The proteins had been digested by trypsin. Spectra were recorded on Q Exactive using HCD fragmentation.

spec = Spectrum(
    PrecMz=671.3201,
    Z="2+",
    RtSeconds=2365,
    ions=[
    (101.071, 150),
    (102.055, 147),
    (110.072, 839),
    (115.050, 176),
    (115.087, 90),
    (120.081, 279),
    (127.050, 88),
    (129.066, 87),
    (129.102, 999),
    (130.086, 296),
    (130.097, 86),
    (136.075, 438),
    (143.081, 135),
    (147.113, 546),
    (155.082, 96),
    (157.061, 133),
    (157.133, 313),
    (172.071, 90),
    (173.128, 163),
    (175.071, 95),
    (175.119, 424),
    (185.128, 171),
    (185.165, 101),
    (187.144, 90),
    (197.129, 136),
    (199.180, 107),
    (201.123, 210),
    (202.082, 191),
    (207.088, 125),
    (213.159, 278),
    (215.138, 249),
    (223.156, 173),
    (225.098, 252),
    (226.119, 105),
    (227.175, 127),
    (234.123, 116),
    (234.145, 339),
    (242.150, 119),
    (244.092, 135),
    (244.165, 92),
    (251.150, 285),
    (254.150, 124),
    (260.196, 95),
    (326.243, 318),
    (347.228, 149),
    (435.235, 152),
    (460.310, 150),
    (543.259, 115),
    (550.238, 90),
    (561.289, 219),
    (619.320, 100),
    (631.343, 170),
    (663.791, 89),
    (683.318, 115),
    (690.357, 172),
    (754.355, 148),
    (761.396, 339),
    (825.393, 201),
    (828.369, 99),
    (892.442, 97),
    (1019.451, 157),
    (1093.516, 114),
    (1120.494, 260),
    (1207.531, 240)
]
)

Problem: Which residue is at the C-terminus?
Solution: Arginine (R).

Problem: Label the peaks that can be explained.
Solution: 175.119 = y1+, 435.235 = y3+, 683.318 = y5+, 754.355 = y6+, 825.393 = y7+, 185.128 = b2+, 619.320 = y5-CH4SO+, 690.357 = y6-CH4SO+, 761.396 = y7-CH4SO+, 1093.516 = y10-CH4SO+, 254.150 = b3-H2O+, 157.133 = a2+, 244.165 = a3+, 136.075 = imm. Y

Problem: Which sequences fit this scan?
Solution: ALSNMAATM[Oxidation]PYR
Confidence in the match: 99%